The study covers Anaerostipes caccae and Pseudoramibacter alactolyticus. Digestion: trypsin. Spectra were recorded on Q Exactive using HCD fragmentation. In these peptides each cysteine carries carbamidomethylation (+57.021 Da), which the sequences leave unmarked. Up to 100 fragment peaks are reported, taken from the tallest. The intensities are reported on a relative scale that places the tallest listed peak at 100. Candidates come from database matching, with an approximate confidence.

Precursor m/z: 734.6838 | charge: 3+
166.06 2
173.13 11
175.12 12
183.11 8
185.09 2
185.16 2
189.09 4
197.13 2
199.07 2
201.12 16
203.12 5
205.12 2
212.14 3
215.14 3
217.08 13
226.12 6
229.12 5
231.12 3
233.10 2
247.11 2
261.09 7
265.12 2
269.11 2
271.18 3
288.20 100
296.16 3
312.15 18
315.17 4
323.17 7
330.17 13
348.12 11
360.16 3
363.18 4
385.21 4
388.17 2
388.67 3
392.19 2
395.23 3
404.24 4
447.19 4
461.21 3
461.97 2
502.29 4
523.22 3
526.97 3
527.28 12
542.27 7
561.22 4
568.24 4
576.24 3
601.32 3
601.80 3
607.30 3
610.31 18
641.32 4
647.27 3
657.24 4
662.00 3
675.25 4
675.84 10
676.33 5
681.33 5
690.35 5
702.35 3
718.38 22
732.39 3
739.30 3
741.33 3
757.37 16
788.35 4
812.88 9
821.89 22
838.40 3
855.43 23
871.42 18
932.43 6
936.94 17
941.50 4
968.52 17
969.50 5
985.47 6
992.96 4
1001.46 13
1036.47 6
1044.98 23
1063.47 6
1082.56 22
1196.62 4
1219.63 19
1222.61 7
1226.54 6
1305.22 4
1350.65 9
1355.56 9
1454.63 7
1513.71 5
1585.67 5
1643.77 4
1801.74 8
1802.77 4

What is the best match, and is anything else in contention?
ISEMVEYMHNLHSEVDIR
Conf.: 99%

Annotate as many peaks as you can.
a(2)+ 173.13
y(1)+ 175.12
b(2)-H2O+ 183.11
int. SE-CO 189.09
int. SE-H2O 199.07
b(2)+ 201.12
int. MV-CO 203.12
int. SE 217.08
int. VE 229.12
int. MV 231.12
int. EM-CO 233.10
int. EM 261.09
int. MH 269.11
y(2)-NH3+ 271.18
y(2)+ 288.20
b(3)-H2O+ 312.15
b(3)+ 330.17
int. SEM 348.12
int. EMV 360.16
y(3)-H2O+ 385.21
int. SEMV 447.19
b(4)+ 461.21
y(4)+ 502.29
int. MVEY 523.22
b(5)-H2O+ 542.27
int. EYMH 561.22
y(10)-NH3++ 601.80
y(10)++ 610.31
y(11)++ 675.84
y(6)+ 718.38
y(12)++ 757.37
y(13)-H2O++ 812.88
y(13)++ 821.89
y(7)-NH3+ 838.40
y(7)+ 855.43
y(14)++ 871.42
y(15)++ 936.94
y(8)+ 968.52
y(16)-NH3++ 992.96
y(16)++ 1001.46
y(17)-NH3++ 1036.47
y(17)++ 1044.98
y(9)+ 1082.56
y(10)+ 1219.63
y(11)+ 1350.65
y(12)+ 1513.71

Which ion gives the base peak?
That's y(2)+ at m/z 288.20, in other words the last 2 residues (IR), charge 1+.

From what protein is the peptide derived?
Glycolate oxidase, subunit GlcD (ANACAC_01353, B0MCR1, Anaerostipes caccae), residues 355 to 372.

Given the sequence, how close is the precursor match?
The calculated m/z is 734.6821, so the error is +2.3 ppm.

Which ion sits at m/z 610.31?
The peak at m/z 610.31 comes from y(10)++, that is, the last 10 residues (HNLHSEVDIR), charge 2+.